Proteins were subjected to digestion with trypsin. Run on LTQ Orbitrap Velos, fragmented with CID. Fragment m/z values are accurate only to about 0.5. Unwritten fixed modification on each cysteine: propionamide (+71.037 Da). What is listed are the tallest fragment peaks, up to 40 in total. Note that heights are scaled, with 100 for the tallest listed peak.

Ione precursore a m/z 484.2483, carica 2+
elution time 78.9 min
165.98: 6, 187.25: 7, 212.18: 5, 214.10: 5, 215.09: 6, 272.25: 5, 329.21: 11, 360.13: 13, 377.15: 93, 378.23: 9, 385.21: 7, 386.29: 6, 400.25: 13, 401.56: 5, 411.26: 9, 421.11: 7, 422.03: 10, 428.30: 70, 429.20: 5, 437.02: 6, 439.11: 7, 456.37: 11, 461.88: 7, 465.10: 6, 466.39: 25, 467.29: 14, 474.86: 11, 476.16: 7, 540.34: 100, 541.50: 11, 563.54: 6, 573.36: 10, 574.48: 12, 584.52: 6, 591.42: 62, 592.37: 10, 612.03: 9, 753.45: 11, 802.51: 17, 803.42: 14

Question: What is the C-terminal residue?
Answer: That is phenylalanine (F).

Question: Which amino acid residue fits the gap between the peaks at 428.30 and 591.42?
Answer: Gap of 163.12 observed, consistent with residue mass 163.06 for tyrosine (Y).

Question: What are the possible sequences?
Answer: TINVYPNF - 99%

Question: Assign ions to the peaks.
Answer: 377.15 is y3 | 540.34 is y4 | 753.45 is y6 | 215.09 is b2 | 329.21 is b3 | 428.30 is b4 | 591.42 is b5 | 802.51 is b7 | 411.26 is b4-NH3 | 573.36 is b5-H2O | 187.25 is a2 | 378.23 is y3 isotope | 429.20 is b4 isotope | 541.50 is y4 isotope | 592.37 is b5 isotope

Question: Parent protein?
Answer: NADH dehydrogenase [ubiquinone] 1 beta subcomplex subunit 4 (NDUFB4, O95168), residues 73 to 80.

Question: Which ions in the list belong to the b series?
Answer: b2, b3, b4, b5 and b7.

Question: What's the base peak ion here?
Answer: The ion y4 accounts for m/z 540.34: the last 4 residues (YPNF), charge 1+.

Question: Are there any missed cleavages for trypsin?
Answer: It has none.